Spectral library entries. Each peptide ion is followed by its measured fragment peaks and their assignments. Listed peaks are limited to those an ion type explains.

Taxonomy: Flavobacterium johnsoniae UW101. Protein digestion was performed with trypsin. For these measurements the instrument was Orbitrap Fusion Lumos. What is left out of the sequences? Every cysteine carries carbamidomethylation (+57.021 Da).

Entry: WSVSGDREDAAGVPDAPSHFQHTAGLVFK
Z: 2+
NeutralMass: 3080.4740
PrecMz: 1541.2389
mzs: [563.354, 634.391, 735.439, 872.496, 1000.555, 1032.434, 1103.475, 1174.513, 1215.541, 1225.607, 1231.530, 1288.576, 1302.603, 1330.597, 1345.120, 1394.659, 1468.187, 1521.785, 1525.660, 1532.233, 1532.734, 1613.713, 1734.862, 1751.876, 1934.856]
intensities: [10, 18, 20, 28, 8, 100, 12, 21, 9, 25, 21, 20, 54, 82, 29, 27, 13, 10, 9, 32, 81, 27, 8, 40, 10]
ann: ["y5", "y6", "y7", "y8", "y9", "b9", "b10", "b11", "b23-H2O++", "y23++", "b12", "b25++", "a13", "b13", "b26++", "b27++", "b28++", "y14-H2O", "b15-NH3", "p-H2O++", "p-NH3++", "b16", "y16-NH3", "y16", "b19"]
Estimated confidence: 99%